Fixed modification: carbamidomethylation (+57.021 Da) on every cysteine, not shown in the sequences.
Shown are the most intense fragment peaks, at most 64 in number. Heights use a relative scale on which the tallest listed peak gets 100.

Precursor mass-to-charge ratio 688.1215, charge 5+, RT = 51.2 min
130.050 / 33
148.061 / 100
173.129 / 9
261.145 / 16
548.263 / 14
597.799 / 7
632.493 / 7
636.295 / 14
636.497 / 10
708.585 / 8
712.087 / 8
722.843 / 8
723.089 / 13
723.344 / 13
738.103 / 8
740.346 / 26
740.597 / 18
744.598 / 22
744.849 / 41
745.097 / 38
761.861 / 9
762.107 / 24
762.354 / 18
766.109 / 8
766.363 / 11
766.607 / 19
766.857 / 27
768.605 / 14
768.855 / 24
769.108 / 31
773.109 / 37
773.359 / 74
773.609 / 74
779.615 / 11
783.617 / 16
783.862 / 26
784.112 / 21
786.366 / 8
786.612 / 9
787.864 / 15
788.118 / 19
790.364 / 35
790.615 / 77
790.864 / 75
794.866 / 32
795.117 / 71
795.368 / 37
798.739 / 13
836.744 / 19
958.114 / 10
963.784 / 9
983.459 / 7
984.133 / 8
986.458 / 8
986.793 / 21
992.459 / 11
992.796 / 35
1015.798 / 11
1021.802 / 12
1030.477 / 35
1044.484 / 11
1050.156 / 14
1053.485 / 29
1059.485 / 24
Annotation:
y1-H2O 130.050
y1 148.061
y2 261.145
b10++ 548.263
b11++ 597.799
b22+++ 836.744
b26+++ 992.459
b26+++ iso1 992.796
b27+++ 1030.477
b28+++ 1059.485
Top hit: [+42.0106]-ASSNEARVTHVKVSENRDRVDDYCGSNSLE 60%

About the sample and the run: Sample organism: Trichoplusia ni. The sample: strain: High Five cells; material: purified recombinant human UBR4/KCMF1/CALM1 complex with copurified insect proteins; extract: HisTrap affinity and size-exclusion purification. Proteins were cut into peptides with Asp-N. Acquisition: HCD on Orbitrap Exploris 480.